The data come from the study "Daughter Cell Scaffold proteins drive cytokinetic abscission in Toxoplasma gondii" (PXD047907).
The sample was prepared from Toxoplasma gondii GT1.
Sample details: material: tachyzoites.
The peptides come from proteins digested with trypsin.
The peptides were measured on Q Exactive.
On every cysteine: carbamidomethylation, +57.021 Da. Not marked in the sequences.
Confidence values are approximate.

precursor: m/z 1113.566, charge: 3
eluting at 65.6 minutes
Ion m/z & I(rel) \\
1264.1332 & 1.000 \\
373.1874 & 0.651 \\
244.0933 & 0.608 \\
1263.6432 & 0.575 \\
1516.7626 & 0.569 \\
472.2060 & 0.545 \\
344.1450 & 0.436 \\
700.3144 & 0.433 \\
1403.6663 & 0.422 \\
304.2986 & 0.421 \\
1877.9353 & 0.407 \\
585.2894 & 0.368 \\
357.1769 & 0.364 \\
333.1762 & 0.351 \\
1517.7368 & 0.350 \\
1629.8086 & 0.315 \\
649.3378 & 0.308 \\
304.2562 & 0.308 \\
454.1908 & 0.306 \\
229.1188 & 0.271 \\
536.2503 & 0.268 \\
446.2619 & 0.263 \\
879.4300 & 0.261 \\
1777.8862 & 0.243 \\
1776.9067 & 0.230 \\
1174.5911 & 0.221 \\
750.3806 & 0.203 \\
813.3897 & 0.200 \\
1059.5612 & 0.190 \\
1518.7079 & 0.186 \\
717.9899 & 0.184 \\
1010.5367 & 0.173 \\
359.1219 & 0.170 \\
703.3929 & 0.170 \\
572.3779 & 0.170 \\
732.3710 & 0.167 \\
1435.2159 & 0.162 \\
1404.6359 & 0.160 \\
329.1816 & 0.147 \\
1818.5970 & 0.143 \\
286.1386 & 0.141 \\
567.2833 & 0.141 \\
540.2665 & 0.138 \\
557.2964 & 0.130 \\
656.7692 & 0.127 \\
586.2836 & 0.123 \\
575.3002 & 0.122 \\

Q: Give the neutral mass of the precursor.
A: Subtract 1.00728 from the m/z and multiply the result by 3: 3337.676 Da.

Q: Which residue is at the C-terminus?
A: K (lysine).

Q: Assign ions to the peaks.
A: 333.1762 = y3 | 446.2619 = y4 | 575.3002 = y5 | 703.3929 = y6 | 1059.5612 = y9 | 1174.5911 = y10 | 1403.6663 = y12 | 1516.7626 = y13 | 1629.8086 = y14 | 1776.9067 = y15 | 1877.9353 = y16 | 1263.6432 = y21++ | 244.0933 = b3 | 357.1769 = b4 | 472.2060 = b5 | 585.2894 = b6 | 700.3144 = b7 | 813.3897 = b8 | 557.2964 = y5-H2O | 454.1908 = b5-H2O | 567.2833 = b6-H2O | 329.1816 = a4 | 229.1188 = int. DL | 344.1450 = int. DLD | 359.1219 = int. DDQ | 373.1874 = int. PFQ | 536.2503 = int. PFQY | 649.3378 = int. PFQYL | 750.3806 = int. PFQYLT

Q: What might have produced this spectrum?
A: GADLDIDIPFQYLTFILNDDDQLKEIGEK
Est. probability: 99%

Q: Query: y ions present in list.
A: y3, y4, y5, y6, y9, y10, y12, y13, y14, y15, y16 and y21.

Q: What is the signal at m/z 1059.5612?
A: The annotation at m/z 1059.5612 is y9, which stands for the last 9 residues (DQLKEIGEK), charge 1+.